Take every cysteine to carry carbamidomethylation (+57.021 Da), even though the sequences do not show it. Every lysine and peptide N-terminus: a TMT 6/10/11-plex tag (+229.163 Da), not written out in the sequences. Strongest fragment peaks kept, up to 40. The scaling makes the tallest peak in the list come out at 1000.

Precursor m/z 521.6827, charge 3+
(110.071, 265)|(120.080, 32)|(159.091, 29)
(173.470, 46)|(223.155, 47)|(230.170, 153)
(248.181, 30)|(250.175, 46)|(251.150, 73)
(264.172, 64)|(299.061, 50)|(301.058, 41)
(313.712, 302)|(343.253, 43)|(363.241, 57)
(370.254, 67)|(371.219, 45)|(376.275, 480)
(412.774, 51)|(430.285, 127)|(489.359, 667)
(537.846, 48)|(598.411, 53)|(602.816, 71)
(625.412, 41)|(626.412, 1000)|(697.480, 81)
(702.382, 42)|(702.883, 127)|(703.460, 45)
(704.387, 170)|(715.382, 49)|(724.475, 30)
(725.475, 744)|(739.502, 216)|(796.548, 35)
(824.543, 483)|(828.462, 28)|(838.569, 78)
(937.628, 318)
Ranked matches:
- LSPVVVLHLK, 0.99
Formula: C69[13C]8H133N15[15N]2O16; Precursor mass error: -4.0 ppm; From protein: Zn(2)-C6 fungal-type domain-containing protein (CTHT_0058750, G0SCX9); Residues whose order the peaks leave open: P3-V4
Fragment matches: 376.275 is y1 | 489.359 is y2 | 313.712 is y3++ | 739.502 is y4 | 370.254 is y4++ | 838.569 is y5 | 343.253 is b1 | 430.285 is b2 | 626.412 is b4 | 725.475 is b5 | 824.543 is b6 | 937.628 is b7 | 537.846 is b8++ | 598.411 is a4 | 697.480 is a5 | 796.548 is a6 | 223.155 is internal LH-CO | 251.150 is internal LH | 110.071 is imm. H | 230.170 is intact tag

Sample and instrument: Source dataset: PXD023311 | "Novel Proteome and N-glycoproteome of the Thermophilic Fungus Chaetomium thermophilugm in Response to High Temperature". The sample derives from Thermochaetoides thermophila. Peptides were produced with trypsin as the protease. Peptides were fragmented with HCD and the spectra were recorded on Q Exactive Plus.